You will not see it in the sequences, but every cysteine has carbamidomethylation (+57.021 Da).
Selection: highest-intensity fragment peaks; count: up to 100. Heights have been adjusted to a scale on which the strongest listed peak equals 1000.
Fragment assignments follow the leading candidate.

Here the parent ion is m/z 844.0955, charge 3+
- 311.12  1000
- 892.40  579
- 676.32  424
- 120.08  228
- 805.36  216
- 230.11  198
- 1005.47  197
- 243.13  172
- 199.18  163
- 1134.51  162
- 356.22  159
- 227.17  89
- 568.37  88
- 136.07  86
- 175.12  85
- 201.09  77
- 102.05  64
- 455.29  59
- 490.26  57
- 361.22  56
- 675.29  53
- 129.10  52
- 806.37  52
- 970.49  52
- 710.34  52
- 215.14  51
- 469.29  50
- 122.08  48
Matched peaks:
175.12,y1 +R
361.22,y3 +SV
490.26,y4 +E
676.32,y6 +GE
805.36,y7 +E
892.40,y8 +S
1005.47,y9 +I
1134.51,y10 +E
227.17,b2 +LI
356.22,b3 +E
469.29,b4 +L
568.37,b5 +V
970.49,b9
199.18,a2
201.09,AE internal
215.14,IE-CO internal
243.13,IE internal
102.05,Imm-E
Suggested sequence: LIELVEESGIAELEISEGEESVR
Confidence: almost certain, 99%
Mods: none
Intensity explained: 60%
Backbone bonds with an ion: 13 of 22
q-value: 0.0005
Species: Vibrio cholerae
Order taken from the database: E6-G9, I10-L13, G18-E19, S21-V22

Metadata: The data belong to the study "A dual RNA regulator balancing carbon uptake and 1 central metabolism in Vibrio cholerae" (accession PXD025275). Material from Vibrio cholerae O1 biovar El Tor str. N16961 was analysed. Recorded for this sample: material: cell lysate immunoprecipitate; genotype: wild type with SPA-tagged vcdP over-expression plasmid; treatment: anti-FLAG pull-down; medium: LB; time: mid-log phase. Digest: trypsin. Mass spectrometer Q Exactive Plus, fragmentation HCD.